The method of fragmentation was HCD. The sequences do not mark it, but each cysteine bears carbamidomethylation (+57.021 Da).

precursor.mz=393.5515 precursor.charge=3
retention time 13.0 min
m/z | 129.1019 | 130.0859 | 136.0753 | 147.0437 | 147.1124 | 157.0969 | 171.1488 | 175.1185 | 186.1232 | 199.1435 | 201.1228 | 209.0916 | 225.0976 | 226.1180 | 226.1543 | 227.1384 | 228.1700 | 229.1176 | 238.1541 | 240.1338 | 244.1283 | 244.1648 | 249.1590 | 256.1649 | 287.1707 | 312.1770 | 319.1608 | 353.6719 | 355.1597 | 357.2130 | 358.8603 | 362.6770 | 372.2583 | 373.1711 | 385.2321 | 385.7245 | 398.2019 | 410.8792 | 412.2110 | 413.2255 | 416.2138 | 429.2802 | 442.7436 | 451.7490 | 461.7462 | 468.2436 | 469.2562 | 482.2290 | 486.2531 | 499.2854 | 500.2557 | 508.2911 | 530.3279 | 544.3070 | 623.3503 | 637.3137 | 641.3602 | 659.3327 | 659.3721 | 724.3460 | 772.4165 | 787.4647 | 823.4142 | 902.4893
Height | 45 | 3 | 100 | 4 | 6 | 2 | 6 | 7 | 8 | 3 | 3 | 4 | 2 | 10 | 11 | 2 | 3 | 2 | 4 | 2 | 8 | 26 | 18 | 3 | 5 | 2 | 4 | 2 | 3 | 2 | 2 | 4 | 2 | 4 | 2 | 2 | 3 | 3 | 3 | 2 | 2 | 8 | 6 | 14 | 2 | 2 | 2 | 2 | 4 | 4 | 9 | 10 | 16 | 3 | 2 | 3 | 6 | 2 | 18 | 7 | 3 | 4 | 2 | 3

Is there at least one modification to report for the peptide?
No, none.

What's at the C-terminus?
That is lysine (K).

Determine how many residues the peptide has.
A total of 10 residues.

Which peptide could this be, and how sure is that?
YLDKETGKPK
Certainty: near certain
Could also be: n/a

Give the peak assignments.
y1-H2O	129.10
y1-NH3	130.09
imm(Y)	136.08
y1	147.11
internal-GK	186.12
internal-LD-CO	201.12
y2-H2O	226.15
y2-NH3	227.14
internal-LD	229.12
internal-DK	244.13
y2	244.16
a2	249.16
internal-TGK	287.17
internal-DKE-H2O	355.16
internal-LDK	357.21
y3	372.26
internal-DKE	373.17
y7-H2O 2+	385.23
y7-NH3 2+	385.72
internal-KETG	416.21
y4	429.28
y8-H2O 2+	442.74
y8 2+	451.75
b8 2+	468.24
internal-LDKE	486.25
y9-H2O 2+	499.29
y9 2+	508.29
y5	530.33
y6-H2O	641.36
y6	659.37
y7	787.46
y8	902.49